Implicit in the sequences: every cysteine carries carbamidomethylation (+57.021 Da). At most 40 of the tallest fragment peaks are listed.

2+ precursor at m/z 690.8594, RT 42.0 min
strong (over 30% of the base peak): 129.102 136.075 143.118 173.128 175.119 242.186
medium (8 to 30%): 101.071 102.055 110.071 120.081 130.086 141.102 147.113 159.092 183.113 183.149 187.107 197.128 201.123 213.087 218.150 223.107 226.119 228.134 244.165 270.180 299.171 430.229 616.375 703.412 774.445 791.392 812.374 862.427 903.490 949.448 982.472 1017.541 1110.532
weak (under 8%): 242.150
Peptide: ISYNEASSQLLR [99%]
Monoisotopic mass: 1379.7045 Da | Error: -0.2 ppm | Bonds covered: 7 of 11 | Source protein: Protein THEM6 (THEM6, Q8WUY1) | Protein's organism: Homo sapiens | Peptide ends: one end was not made by the enzyme
Ion assignments: 175.12 -> y1; 616.38 -> y5; 703.41 -> y6; 774.45 -> y7; 903.49 -> y8; 1017.54 -> y9; 201.12 -> b2; 183.11 -> b2-H2O; 173.13 -> a2; 101.07 -> immonium Q; 102.06 -> immonium E; 136.08 -> immonium Y

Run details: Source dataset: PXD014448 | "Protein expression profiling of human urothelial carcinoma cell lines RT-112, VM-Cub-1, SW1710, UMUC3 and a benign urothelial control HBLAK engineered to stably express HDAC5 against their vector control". Derived from Homo sapiens. Sample conditions: strain: RT-112; material: cultured cells; genotype: HDAC5 overexpression (lentiviral); health: urothelial carcinoma; medium: DMEM GlutaMAX with 10% fetal calf serum. enzyme=trypsin. Which instrument and fragmentation? Q Exactive and HCD.